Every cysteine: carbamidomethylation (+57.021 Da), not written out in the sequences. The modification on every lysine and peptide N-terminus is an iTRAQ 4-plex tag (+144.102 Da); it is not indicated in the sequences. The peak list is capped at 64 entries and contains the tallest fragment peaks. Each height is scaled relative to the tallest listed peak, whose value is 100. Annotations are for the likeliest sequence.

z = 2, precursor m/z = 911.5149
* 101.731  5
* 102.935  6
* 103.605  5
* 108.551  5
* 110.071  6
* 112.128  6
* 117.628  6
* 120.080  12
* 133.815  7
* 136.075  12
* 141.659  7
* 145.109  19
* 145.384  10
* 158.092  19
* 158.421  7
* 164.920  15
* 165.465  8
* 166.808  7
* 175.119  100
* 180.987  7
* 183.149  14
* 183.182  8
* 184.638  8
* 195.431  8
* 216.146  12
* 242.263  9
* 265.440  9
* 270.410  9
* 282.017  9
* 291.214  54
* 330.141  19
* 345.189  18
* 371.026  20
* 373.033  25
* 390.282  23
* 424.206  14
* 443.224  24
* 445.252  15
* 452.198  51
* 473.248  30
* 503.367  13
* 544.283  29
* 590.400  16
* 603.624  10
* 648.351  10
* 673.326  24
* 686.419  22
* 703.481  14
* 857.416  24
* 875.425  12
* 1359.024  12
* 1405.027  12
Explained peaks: 291.214 is y1 +K, 390.282 is y2 +V, 503.367 is y3 +L, 590.400 is y4 +S, 703.481 is y5 +L, 216.146 is b1 +A, 345.189 is b2 +E, 473.248 is b3 +Q, 544.283 is b4 +A, 673.326 is b5 +E, 875.425 is b7 +TT, 857.416 is b7-H2O, 445.252 is a3, 145.109 is intact tag
First choice: AEQAETTMLLSLVK
Probability: 99%
Molecular formula: C74[13C]6H140N18[15N]2O25S
Theoretical neutral mass: 1821.0161 Da
Protein: Coiled-coil domain-containing protein 63 (Ccdc63, Q8CDV6)
Measured neutral mass: 1821.015 Da
Residues whose order the peaks leave open: M8-L9

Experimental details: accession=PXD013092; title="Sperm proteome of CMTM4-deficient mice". Species of origin: Mus musculus. Conditions of this sample: material: sperm; itraq mix: Cmtm4 knockout and wild type. Protein cleavage by trypsin. MS used: Q Exactive.